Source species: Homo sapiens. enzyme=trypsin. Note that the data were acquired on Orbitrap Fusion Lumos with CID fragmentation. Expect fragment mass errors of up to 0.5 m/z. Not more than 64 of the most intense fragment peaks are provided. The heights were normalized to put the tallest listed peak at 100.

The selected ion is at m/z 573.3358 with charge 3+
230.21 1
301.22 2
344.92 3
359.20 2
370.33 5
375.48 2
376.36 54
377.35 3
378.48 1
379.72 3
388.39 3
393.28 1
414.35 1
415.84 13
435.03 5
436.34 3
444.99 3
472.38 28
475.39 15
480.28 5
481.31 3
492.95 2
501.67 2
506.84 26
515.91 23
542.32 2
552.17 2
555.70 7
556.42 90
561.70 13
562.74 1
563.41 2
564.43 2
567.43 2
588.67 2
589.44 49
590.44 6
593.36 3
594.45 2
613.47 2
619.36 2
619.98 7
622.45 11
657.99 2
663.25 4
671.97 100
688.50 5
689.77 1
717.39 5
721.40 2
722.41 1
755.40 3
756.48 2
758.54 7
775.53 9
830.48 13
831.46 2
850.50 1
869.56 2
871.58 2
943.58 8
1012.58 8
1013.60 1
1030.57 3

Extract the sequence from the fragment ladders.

The neutral mass of the precursor (m/z 573.3358, 3+) is 1716.986 Da.

Starting from water plus a proton (19.018), the y series reads from the C-terminus:
y1 376.36: +357.34 = K(+229.16)
y2 475.39: +99.03 = V
y3 589.44: +114.05 = N
y4 688.50: +99.06 = V
y5 775.53: +87.03 = S
Between the last y ion and the whole peptide (MH+): 942.46 = a gap, left open

Take a proton (1.007) as the start and read the b series from the N-terminus:
b? 717.39: +716.38 = a gap, left open
b? 830.48: +113.09 = L/I
b? 943.58: +113.10 = L/I
b? 1030.57: +86.99 = S

From these steps alone: (716.38 Da)LLSVNVK[TMT6plex]. Any L could be I.

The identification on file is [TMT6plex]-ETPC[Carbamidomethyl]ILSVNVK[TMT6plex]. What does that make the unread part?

[TMT6plex]-ETPC[Carbamidomethyl] weighs 716.337, for the gap of 716.38.
Total: 1716.985 Da calculated, 1716.986 Da from the precursor.

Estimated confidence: very high, 99%
Annotated peaks:
671.97	b10++
556.42	b8-H2O++
376.36	y1
589.44	y3
472.38	b6++
506.84	b7-H2O++
515.91	b7++
475.39	y2
415.84	b5++
830.48	b5
622.45	b9++
775.53	y5
943.58	b6
1012.58	b7-H2O
758.54	y5-NH3
590.44	y3 13C
688.50	y4
717.39	b4
377.35	y1 13C
388.39	y5++
344.92	y4++
444.99	y6++
1030.57	b7
613.47	b9-H2O++
831.46	b5 13C
1013.60	b7-H2O 13C